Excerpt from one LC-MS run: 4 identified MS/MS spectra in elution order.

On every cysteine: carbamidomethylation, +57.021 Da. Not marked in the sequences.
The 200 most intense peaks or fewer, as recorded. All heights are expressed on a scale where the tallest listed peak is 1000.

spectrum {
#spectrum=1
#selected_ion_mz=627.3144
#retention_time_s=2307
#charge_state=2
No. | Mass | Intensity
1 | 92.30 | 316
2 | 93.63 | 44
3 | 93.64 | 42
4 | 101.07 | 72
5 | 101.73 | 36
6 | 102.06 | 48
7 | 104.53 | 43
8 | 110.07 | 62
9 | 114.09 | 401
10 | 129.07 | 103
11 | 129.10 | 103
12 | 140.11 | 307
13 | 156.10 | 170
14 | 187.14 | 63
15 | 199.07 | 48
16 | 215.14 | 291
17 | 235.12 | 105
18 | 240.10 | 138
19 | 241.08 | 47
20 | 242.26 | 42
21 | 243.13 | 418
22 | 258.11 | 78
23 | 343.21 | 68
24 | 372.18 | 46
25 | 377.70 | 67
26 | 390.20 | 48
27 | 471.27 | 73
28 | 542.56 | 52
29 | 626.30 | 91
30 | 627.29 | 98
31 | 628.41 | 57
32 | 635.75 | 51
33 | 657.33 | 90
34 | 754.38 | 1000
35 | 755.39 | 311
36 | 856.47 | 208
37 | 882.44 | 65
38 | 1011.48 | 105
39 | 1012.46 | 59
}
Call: LEEQPGEQAPR - 99%
Error: +7.5 ppm | Intensity explained: 53% | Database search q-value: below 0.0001 | Protein: Hepatoma-derived growth factor-related protein 2 (Hdgfl2, Q3UMU9) | Protein's organism: Mus musculus | Residues the ladder does not order: L1-E2, G6-E7, A9-R11
Interpreted peaks:
y3	343.21
y4	471.27
y6	657.33
y7	754.38
y7++	377.70
y8	882.44
y9	1011.48
b2	243.13
b3	372.18
a2	215.14
EQ-H2O internal	240.10
EQ internal	258.11
Q immonium	101.07
E immonium	102.06
y7 iso1	755.39

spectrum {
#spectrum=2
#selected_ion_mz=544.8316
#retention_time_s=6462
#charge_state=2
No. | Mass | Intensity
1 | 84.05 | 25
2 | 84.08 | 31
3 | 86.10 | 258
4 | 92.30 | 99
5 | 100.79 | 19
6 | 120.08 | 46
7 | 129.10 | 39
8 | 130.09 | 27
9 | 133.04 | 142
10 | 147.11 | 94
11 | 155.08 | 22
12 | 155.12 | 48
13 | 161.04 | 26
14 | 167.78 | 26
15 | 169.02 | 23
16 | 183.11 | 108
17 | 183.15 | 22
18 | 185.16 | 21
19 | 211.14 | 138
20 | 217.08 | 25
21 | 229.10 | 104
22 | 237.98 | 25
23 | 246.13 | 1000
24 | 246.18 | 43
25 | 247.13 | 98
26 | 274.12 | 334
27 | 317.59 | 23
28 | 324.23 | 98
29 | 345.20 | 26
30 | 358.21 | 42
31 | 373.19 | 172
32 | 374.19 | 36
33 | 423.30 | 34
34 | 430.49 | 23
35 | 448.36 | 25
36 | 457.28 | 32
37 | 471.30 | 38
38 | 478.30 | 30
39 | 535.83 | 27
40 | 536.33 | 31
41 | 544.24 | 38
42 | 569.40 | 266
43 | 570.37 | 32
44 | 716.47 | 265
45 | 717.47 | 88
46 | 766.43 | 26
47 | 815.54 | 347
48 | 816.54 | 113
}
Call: CLVFPLIVK - 99%
Error: +2.1 ppm | Intensity explained: 84% | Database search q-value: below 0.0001 | Protein: Mitochondrial inner membrane protein OXA1L (Oxa1l, Q8BGA9) | Protein's organism: Mus musculus | Residues the ladder does not order: C1-L2, P5-I7
Interpreted peaks:
y1	147.11
y2	246.18
y5	569.40
y6	716.47
y7	815.54
b2	274.12
b3	373.19
y1-H2O	129.10
y1-NH3	130.09
a1	133.04
a2	246.13
a3	345.20
parent-H2O++	535.83
PL-CO internal	183.15
PL internal	211.14
PLI internal	324.23
FPL internal	358.21
PLIV internal	423.30
LVFP internal	457.28
FPLI internal	471.30
K-NH3 immonium	84.08
L/I immonium	86.10
F immonium	120.08
a2 iso1	247.13
b3 iso1	374.19
parent-H2O++ iso1	536.33
y6 iso1	717.47
y7 iso1	816.54

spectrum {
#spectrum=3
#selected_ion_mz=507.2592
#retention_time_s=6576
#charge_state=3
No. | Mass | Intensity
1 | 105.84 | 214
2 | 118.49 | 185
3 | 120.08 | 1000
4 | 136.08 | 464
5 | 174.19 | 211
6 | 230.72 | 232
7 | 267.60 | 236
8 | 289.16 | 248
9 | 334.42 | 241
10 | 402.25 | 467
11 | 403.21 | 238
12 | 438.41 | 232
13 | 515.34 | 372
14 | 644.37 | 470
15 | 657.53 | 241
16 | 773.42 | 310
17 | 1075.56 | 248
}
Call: QMNPYIEEILNR - 90%
Error: +3.8 ppm | Intensity explained: 42% | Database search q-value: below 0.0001 | Protein: Exportin-T (Xpot, Q9CRT8) | Protein's organism: Mus musculus | Residues the ladder does not order: Q1-I6, N11-R12
Interpreted peaks:
y2	289.16
y3	402.25
y4	515.34
y5	644.37
y6	773.42
Y immonium	136.08

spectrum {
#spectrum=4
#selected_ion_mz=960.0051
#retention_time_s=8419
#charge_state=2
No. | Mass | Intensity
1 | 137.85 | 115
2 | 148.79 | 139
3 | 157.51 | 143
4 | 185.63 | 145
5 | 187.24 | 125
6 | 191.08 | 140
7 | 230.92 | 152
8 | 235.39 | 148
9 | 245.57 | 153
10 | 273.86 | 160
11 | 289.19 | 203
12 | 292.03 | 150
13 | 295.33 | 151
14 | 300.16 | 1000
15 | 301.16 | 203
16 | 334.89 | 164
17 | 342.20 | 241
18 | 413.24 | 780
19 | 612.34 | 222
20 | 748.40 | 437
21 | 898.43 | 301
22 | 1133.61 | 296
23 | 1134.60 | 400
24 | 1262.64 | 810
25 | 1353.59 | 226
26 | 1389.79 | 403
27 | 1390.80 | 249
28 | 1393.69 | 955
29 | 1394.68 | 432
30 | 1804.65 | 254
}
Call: ALDLLMESNAIIQSMAAK - 90%
Error: +2.7 ppm | Intensity explained: 58% | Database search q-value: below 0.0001 | Protein: 2-amino-3-ketobutyrate coenzyme A ligase, mitochondrial (Gcat, O88986) | Protein's organism: Mus musculus | Residues the ladder does not order: A1-D3, S8-I11, I12-M15, A16-K18
Interpreted peaks:
y3	289.19
y7	748.40
y11	1133.61
y12	1262.64
y13	1393.69
b3	300.16
b4	413.24
LDL internal	342.20
b3 iso1	301.16
y13 iso1	1394.68

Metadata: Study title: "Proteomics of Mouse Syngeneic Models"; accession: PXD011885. Sample organism: Mus musculus. Conditions of this sample: strain: MC38; tumor type: colorectal cancer; extract: membrane-enriched fraction. The digestion used trypsin. The instrument in this experiment was Q Exactive; ions were fragmented by HCD.